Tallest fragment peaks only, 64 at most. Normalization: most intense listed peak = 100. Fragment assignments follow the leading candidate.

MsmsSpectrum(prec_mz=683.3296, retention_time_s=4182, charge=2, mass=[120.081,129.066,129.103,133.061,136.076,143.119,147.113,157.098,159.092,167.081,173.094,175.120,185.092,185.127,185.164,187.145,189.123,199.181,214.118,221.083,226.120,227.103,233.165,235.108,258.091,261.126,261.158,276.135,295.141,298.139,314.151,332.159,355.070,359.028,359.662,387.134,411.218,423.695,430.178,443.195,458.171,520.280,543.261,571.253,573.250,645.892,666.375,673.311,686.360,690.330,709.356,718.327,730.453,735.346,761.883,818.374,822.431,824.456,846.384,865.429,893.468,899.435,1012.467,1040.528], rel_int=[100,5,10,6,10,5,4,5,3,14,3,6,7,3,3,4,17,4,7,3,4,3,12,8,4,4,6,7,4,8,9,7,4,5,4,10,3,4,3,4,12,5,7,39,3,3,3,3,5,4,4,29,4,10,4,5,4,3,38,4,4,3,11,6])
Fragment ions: y2 +LG (189.123), y5 +PSF (520.280), b2 +C(cam)P (258.091), b3 +E (387.134), b4 +A (458.171), b5 +L (571.253), b6 +F (718.327), b7 +Q (846.384), b9-H2O (1012.467), a4 (430.178), a5 (543.261), a6 (690.330), int PS-CO (157.098), int PS-H2O (167.081), int PS (185.092), int QP (226.120), int PE (227.103), int LF-CO (233.165), int SF (235.108), int LF (261.158), int FQ (276.135), int PEA (298.139), int PSF-H2O (314.151), int PSF (332.159), imm(F) (120.081)
ID: C(cam)PEALFQPSFLG - 0.50; C(cam)PEAIFQPSFLG - 0.50
Leucine and isoleucine cannot be told apart here.
Neutral mass: 1364.645 Da

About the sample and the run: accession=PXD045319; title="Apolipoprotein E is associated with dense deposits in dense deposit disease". The biological source of the sample is Homo sapiens. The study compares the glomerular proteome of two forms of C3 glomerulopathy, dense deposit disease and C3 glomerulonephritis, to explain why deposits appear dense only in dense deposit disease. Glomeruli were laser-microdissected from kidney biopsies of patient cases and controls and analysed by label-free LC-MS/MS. Sample conditions: material: laser-microdissected glomeruli (FFPE kidney biopsy). The protein sample was treated with trypsin for digestion.